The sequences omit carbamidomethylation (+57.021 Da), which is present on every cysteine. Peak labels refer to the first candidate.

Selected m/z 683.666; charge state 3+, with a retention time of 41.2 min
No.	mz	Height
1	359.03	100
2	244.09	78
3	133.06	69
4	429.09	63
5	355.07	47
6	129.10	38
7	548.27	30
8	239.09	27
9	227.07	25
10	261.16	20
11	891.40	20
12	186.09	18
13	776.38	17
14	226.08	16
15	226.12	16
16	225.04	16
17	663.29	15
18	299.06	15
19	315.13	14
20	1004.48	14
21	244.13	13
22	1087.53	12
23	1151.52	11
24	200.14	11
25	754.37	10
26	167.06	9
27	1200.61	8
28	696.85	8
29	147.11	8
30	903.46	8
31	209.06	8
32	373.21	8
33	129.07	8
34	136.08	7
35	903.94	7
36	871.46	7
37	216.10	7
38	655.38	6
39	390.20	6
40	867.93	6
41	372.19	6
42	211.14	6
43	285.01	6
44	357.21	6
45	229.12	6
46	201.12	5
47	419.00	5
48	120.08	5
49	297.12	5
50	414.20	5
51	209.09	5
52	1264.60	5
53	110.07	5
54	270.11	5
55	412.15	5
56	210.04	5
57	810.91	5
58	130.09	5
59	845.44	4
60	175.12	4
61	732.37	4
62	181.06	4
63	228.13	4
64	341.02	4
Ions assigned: 129.10 y1-18, 130.09 y1-17, 147.11 y1, 216.10 a2, 226.08 b2-18, 227.07 b2-17, 244.09 b2, 244.13 y2-17, 261.16 y2, 297.12 b3-18, 315.13 b3, 357.21 internal-IDK, 372.19 y3-18, 390.20 y3, 412.15 b4-17, 414.20 internal-ANID, 548.27 y5, 663.29 y6, 696.85 y12^2, 754.37 y13^2, 776.38 y7, 810.91 y14^2, 867.93 y15^2, 891.40 y8, 903.46 y16^2, 1004.48 y9, 1087.53 y10-64, 1151.52 y10, 1200.61 y11-64, 1264.60 y11
Shortlist:
#1 DQANIDKIM[+15.9949]IDLDGTENK: 99%
Molecular formula: C84H141N23O34S
Bond coverage: 15 of 17
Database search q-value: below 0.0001
Precursor neutral mass: 2047.976 Da
Order taken from the database: D1-Q2, G14-T15

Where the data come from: Protease for the digest: trypsin. MS instrument: Q Exactive | fragmentation: HCD.